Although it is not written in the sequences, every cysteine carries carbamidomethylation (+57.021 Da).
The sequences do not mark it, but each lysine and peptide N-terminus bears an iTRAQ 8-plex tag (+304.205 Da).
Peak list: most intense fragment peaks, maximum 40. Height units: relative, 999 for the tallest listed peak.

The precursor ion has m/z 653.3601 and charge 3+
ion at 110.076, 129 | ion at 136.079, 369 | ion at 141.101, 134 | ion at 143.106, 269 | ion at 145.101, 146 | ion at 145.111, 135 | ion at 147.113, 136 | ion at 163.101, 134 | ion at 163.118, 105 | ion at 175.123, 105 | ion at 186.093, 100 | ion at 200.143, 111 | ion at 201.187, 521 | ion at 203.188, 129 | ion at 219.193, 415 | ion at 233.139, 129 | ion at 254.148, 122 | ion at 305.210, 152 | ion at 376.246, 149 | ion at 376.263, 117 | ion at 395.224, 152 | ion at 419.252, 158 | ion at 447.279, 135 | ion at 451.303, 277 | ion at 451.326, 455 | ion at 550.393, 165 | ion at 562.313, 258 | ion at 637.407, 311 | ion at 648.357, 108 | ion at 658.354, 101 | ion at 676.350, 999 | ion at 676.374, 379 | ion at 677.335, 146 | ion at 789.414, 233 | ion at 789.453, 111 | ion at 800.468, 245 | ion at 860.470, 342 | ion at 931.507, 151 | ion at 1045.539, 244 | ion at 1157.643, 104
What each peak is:
ion	m/z
y(1)+	451.33
y(2)+	550.39
y(3)+	637.41
y(4)+	800.47
b(1)+	376.25
b(2)+	447.28
b(3)+	562.31
b(4)+	676.35
b(5)+	789.45
b(6)+	860.47
b(7)+	931.51
b(8)+	1045.54
b(4)-H2O+	658.35
a(4)+	648.36
intact tag	305.21
Match: AADNIAANLYSVK
Reliability: 99%
Lower-ranked matches: n/a
PTMs: only the fixed ones | Precursor mass error: -26.0 ppm | Backbone bonds with an ion: 12 of 12 | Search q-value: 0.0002 | Observed mass: 1957.058 Da

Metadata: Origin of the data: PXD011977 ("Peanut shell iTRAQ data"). Species of origin: Arachis hypogaea. Sample conditions: run type: fraction series; material: shell; extract: high-pH reversed-phase peptide fraction; itraq channels: mixed treatment conditions. Protease: trypsin. Run on TripleTOF 5600.